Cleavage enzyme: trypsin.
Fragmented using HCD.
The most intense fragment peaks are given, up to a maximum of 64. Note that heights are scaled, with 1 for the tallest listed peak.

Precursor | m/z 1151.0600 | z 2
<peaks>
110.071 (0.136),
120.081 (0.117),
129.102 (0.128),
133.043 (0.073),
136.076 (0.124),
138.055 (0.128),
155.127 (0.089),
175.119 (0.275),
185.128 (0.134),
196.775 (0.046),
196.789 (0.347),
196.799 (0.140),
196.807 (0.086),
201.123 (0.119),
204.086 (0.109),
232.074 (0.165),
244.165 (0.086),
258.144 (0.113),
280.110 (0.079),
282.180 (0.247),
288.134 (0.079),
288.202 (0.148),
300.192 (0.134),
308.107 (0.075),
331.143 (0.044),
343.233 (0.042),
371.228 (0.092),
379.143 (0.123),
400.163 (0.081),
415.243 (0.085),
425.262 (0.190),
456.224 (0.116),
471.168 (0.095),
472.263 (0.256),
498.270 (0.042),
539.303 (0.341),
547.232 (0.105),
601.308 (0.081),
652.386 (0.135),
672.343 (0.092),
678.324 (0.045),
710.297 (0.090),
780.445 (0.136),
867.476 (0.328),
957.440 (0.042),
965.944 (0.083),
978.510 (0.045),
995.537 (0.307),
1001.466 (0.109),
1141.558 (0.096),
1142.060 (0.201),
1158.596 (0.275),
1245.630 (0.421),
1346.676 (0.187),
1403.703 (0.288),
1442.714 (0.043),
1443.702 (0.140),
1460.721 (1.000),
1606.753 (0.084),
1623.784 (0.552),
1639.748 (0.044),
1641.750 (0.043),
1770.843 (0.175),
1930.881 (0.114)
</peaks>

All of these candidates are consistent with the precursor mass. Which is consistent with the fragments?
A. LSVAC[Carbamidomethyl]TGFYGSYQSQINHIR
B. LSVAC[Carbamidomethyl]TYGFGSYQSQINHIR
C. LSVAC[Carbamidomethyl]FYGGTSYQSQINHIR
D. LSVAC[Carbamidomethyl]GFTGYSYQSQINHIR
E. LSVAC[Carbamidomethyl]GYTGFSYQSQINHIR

C: LSVAC[Carbamidomethyl]FYGGTSYQSQINHIR. Matched b and y ion counts: 17 for A, 17 for B, 22 for C, 17 for D and 17 for E.

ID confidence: 99%
Marked peaks: 110.071 immonium H; 120.081 immonium F; 133.043 immonium C(cam); 136.076 immonium Y; 175.119 y1; 201.123 b2; 232.074 AC[Carbamidomethyl] internal; 258.144 SVA internal; 280.110 C[Carbamidomethyl]F-28 internal; 282.180 b3-18; 288.202 y2; 300.192 b3; 308.107 C[Carbamidomethyl]F internal; 331.143 VAC[Carbamidomethyl] internal; 343.233 a4; 371.228 b4; 379.143 AC[Carbamidomethyl]F internal; 425.262 y3; 471.168 C[Carbamidomethyl]FY internal; 539.303 y4; 652.386 y5; 678.324 b6; 780.445 y6; 867.476 y7; 965.944 y16(2+); 978.510 y8-17; 995.537 y8; 1001.466 y17(2+); 1142.060 precursor-18(2+); 1158.596 y9; 1245.630 y10; 1346.676 y11; 1403.703 y12; 1442.714 y13-18; 1443.702 y13-17; 1460.721 y13; 1606.753 y14-17; 1623.784 y14; 1770.843 y15; 1930.881 y16